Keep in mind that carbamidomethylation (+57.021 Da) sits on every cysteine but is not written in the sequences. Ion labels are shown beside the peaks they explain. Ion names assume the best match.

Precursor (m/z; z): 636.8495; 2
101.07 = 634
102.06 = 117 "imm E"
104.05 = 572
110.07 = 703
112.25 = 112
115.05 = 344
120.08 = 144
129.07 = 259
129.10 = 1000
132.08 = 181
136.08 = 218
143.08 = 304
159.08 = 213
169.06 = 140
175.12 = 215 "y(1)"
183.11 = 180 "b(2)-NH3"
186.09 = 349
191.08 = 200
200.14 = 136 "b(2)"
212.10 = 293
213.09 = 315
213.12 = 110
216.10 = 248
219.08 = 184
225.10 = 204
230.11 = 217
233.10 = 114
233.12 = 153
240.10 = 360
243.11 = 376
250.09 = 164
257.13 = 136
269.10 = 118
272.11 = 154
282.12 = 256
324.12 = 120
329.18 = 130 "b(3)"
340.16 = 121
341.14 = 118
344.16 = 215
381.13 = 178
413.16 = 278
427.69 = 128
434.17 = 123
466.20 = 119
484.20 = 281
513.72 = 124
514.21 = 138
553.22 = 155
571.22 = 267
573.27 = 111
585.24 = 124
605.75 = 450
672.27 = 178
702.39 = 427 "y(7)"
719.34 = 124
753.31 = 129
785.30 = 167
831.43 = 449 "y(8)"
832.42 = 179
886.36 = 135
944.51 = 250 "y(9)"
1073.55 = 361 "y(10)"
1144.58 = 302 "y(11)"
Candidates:
  KAELESAALNAR - 0.99
PTMs: none
Formula: C53H93N17O19
Cleavages seen: 6 of 11
Neutral mass: 1271.684 Da
Stretches of unproven order: S6-A11

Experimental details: Peptides were produced with trypsin as the protease. Run on Q Exactive HF, fragmented with HCD.